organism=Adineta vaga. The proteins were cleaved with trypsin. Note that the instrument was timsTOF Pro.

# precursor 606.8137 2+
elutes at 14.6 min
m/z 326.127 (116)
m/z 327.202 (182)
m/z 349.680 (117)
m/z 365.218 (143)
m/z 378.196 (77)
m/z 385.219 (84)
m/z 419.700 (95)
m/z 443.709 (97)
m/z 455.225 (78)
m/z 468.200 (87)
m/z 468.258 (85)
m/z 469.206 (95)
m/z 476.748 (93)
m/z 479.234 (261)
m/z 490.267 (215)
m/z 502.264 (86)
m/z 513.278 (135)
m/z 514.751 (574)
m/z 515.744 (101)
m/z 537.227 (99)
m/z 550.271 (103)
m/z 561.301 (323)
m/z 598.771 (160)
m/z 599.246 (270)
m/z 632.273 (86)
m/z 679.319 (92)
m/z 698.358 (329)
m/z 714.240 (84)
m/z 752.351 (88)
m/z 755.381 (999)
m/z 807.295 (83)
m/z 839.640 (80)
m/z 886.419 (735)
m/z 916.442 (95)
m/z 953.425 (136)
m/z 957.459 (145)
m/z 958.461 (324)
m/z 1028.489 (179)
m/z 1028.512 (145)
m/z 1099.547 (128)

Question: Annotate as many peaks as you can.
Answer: 490.267 -> y4 | 561.301 -> y5 | 698.358 -> y6 | 349.680 -> y6^2 | 755.381 -> y7 | 378.196 -> y7^2 | 886.419 -> y8 | 443.709 -> y8^2 | 957.459 -> y9 | 479.234 -> y9^2 | 1028.489 -> y10 | 514.751 -> y10^2 | 1099.547 -> y11 | 550.271 -> y11^2 | 327.202 -> b4 | 419.700 -> b9^2 | 326.127 -> int(MGH)

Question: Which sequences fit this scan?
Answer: IAAAMGHADTVR - 99%